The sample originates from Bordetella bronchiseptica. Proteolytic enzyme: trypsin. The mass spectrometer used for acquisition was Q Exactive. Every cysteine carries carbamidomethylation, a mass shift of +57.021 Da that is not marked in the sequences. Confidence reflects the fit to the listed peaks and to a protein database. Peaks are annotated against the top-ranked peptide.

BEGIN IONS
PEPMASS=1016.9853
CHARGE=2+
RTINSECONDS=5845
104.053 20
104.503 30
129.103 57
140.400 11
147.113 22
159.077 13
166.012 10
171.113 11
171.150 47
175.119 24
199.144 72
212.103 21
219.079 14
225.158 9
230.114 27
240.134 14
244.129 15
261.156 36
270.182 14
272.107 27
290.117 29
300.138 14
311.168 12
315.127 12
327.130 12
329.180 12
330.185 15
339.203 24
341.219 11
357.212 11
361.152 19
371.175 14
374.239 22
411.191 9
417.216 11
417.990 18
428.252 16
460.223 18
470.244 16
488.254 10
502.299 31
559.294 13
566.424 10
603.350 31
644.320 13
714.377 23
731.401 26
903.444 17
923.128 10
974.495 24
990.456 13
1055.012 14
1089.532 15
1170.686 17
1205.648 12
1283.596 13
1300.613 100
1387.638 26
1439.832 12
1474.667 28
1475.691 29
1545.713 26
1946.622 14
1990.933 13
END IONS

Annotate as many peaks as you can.
147.113: y1; 261.156: y2; 374.239: y3; 502.299: y5; 603.350: y6; 731.401: y7; 903.444: y9; 974.495: y10; 1300.613: y13; 1387.638: y14; 1474.667: y15; 1545.713: y16; 199.144: b2; 330.185: b3; 417.216: b4; 488.254: b5; 559.294: b6; 129.103: y1-H2O; 244.129: y2-NH3; 357.212: y3-NH3; 428.252: y4-NH3; 714.377: y7-NH3; 1283.596: y13-NH3; 470.244: b5-H2O; 171.150: a2; 159.077: int SA; 212.103: int PN; 219.079: int MS; 230.114: int QT; 272.107: int MSA-H2O; 290.117: int MSA; 327.130: int PND; 361.152: int MSAA; 104.053: M immonium

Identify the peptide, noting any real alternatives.
  VVMSAASSPNDAGDQTGAINK (confidence 99%)

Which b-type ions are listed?
b2, b3, b4, b5 and b6.

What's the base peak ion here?
m/z 1300.613 is labelled y13, which refers to the last 13 residues (PNDAGDQTGAINK), charge 1+.

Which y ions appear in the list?
y1, y2, y3, y5, y6, y7, y9, y10, y13, y14, y15 and y16.

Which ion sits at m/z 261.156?
The m/z 261.156 peak is y2, meaning the last 2 residues (NK), charge 1+.